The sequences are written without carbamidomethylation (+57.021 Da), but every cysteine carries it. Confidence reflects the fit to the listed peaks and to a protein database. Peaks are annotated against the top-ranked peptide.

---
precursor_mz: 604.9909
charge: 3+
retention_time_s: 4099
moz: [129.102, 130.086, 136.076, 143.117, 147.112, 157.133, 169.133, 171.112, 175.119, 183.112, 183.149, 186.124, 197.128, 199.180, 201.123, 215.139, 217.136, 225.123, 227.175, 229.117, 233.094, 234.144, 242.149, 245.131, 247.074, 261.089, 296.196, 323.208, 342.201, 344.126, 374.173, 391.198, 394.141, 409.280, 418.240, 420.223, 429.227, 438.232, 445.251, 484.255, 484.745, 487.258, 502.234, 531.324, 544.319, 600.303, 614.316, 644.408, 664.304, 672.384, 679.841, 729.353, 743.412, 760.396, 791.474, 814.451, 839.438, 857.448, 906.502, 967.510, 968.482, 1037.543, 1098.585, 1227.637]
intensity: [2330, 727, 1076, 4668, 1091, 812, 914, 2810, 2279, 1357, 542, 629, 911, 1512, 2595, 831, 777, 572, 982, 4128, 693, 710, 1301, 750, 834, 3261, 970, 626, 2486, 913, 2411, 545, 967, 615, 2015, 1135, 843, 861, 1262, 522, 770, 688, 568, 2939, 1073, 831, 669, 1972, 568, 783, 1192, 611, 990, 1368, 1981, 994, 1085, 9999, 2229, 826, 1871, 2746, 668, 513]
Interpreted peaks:
ion	m/z
y1	147.112
y2	234.144
y3	420.223
y6	760.396
y7	857.448
y7++	429.227
y9	1098.585
y10	1227.637
y10++	614.316
y11++	679.841
b2	229.117
b3	342.201
y1-H2O	129.102
y1-NH3	130.086
y7-H2O	839.438
y8-NH3	968.482
y8-H2O++	484.255
y8-NH3++	484.745
a2	201.123
internal PPK	323.208
internal LME	374.173
internal PPKD	438.232
internal LLME	487.258
internal MEIQ	502.234
Proposed sequence: LDLLMEIQPPKDWSK
Estimated probability: 99%
Mods: none
Calculated monoisotopic mass: 1811.9492 Da
Error: +0.9 ppm
Intensity explained: 43%
Protein match: Zinc-finger protein (Moth_1192, Q2RJ83)
Position in protein: 192-206
Precursor neutral mass: 1811.951 Da
Order not fixed by the main ion series: L1-D2, I7-Q8, P10-D12

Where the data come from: Organism of origin: Moorella thermoacetica ATCC 39073. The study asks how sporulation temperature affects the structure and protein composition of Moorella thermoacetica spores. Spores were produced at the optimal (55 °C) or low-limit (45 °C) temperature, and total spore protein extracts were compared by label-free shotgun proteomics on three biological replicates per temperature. The sample: strain: ATCC 39073; material: spores; treatment: sporulation at 55 °C; medium: meat liver agar; extract: total spore protein extract. The digesting enzyme was trypsin. Run on Exactive Plus, fragmented with HCD.